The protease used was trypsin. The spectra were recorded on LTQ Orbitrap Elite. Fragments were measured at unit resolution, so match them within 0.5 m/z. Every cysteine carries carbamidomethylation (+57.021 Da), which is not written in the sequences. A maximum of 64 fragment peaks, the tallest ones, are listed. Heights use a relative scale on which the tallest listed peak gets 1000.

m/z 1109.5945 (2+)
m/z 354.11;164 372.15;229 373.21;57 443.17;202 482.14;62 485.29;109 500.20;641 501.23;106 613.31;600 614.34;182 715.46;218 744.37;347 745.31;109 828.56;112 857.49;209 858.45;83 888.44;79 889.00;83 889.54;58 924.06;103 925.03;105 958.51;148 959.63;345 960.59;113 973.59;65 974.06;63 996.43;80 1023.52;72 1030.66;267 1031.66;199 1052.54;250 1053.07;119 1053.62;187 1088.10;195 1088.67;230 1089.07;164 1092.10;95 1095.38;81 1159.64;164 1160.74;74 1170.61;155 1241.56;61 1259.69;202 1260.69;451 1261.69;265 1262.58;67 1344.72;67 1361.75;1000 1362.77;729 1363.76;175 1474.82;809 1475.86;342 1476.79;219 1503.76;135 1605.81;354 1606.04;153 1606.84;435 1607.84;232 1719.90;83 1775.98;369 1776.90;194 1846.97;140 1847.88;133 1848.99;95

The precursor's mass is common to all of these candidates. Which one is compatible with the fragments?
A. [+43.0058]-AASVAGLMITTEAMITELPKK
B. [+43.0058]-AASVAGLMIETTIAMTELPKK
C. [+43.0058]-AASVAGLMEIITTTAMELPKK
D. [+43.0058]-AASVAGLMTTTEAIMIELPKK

A. The b and y ions that match come to 25 for A, 20 for B, 16 for C and 16 for D.

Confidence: 0.90
Fragment assignments:
354.11	b4-H2O
372.15	b4
373.21	b4 isotope
443.17	b5
482.14	b6-H2O
485.29	y4
500.20	b6
501.23	b6 isotope
613.31	b7
715.46	y6
744.37	b8
745.31	b8 isotope
828.56	y7
857.49	b9
858.45	b9 isotope
888.44	y16++
924.06	y17++
958.51	b10
959.63	y8
960.59	y8 isotope
973.59	y18++
1030.66	y9
1031.66	y9 isotope
1052.54	y20++
1159.64	y10
1160.74	y10 isotope
1170.61	b12-H2O
1241.56	b13-H2O
1259.69	b13
1260.69	y11
1261.69	y11 isotope
1344.72	y12-NH3
1361.75	y12
1362.77	y12 isotope
1474.82	y13
1475.86	y13 isotope
1503.76	b15
1605.81	y14
1775.98	y16
1776.90	y16 isotope
1846.97	y17 or b18